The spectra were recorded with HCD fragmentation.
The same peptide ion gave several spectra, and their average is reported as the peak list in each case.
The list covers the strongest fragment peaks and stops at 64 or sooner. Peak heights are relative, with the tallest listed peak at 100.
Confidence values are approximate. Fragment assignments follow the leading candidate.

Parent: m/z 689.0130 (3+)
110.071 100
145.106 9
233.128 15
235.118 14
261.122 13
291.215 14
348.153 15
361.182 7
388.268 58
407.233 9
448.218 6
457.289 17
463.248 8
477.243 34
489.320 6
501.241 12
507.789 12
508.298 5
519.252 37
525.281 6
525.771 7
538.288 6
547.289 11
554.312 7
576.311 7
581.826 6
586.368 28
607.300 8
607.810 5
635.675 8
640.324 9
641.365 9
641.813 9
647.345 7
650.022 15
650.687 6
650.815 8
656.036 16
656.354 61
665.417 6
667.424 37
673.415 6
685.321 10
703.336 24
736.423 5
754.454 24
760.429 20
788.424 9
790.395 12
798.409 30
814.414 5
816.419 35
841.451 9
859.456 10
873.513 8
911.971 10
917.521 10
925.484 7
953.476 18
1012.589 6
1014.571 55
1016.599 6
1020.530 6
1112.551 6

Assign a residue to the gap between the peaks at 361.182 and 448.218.
They sit 87.036 apart, and that matches serine (S) (residue mass 87.032).

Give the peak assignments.
y1 291.215
y2 388.268
y8 1112.551
b2 361.182
b3 448.218
b4 519.252
b6 703.336
b7 816.419
b8 953.476
b8²⁺ 477.243
b9²⁺ 525.771
b10²⁺ 607.300
b11²⁺ 650.815
y3-H3PO4 457.289
y5-H3PO4 667.424
y6-H3PO4 754.454
y7-H3PO4 917.521
y8-H3PO4 1014.571
y8-H3PO4²⁺ 507.789
y9-H3PO4²⁺ 576.311
y13-H3PO4²⁺ 760.429
b4-H2O 501.241
b6-H2O 685.321
b7-H2O 798.409
b11-H2O²⁺ 641.813
b14-H3PO4²⁺ 790.395
a7 788.424
a8 925.484
parent-H3PO4³⁺ 656.354
internal PY-CO 233.128
internal HP 235.118
internal PY 261.122
internal PYS 348.153
immonium H 110.071
intact tag 145.106
y8-H3PO4²⁺ 13C 508.298
b10²⁺ 13C 607.810

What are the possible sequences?
(itraq4)-SESAPSLHPYSPLS(ph)PK(itraq4)
Confidence in the match: very strong, 99%

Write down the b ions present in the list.
b2, b3, b4, b6, b7, b8, b9, b10 and b11.

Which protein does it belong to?
RelA-associated inhibitor (Ppp1r13l, Q5I1X5), residues 100 to 115.

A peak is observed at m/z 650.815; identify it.
Ion b11²⁺ is the peak at m/z 650.815: the first 11 residues (SESAPSLHPYS), charge 2+.